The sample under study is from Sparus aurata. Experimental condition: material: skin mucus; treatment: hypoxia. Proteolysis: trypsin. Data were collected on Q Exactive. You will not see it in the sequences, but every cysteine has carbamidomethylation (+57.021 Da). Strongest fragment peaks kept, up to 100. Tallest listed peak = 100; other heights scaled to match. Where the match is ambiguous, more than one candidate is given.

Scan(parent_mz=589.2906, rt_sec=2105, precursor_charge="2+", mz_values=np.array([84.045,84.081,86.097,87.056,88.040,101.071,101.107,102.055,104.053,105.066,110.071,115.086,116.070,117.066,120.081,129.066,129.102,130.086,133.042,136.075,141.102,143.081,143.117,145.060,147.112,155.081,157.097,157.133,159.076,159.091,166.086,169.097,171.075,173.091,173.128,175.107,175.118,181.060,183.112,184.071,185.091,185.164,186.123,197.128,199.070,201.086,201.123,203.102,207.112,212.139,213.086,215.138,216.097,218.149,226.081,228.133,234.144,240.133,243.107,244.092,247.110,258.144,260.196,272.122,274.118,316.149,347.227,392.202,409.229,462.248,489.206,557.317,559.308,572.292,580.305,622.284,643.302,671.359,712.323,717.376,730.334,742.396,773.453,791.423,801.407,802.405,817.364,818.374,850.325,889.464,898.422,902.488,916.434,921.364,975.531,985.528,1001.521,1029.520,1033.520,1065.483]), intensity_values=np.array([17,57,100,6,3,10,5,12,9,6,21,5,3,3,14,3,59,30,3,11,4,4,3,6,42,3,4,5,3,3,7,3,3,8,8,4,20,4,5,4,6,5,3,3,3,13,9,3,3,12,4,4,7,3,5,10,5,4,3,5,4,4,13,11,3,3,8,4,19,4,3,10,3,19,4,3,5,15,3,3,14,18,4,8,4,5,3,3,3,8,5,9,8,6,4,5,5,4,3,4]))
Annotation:
  175.118 y1+ +R
  409.229 y3+ +PH
  572.292 y4+ +Y
  671.359 y5+ +V
  742.396 y6+ +A
  889.464 y7+ +F
  1033.520 y9+ +GS
  145.060 b2+ +GS
  392.202 y3-NH3+
  184.071 b3-H2O+
  489.206 b6-H2O+
  117.066 a2+
  110.071 H immonium
  120.081 F immonium
  136.075 Y immonium
Peptide: GSGSFAVYPHR
Confidence: 0.99
Could also be: none in contention
Modifications: none
Error: -0.8 ppm
Share of listed intensity explained: 19%
Cleavages seen: 7 of 10
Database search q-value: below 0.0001
Source protein: Complement C3-like (LOC115582874, A0A671YQN5)
Location: 1060-1070
Organism: Sparus aurata
Precursor neutral mass: 1176.567 Da
Residues whose order the peaks leave open: G1-S2, G3-S4, P9-H10
Likely co-fragmented peptide: RDIEESVSLK, charge 2, m/z 588.32; its peaks: y1+ 147.112, y2+ 260.196, y3+ 347.227, b5+ 643.302, b6+ 730.334, b8+ 916.434, b9+ 1029.520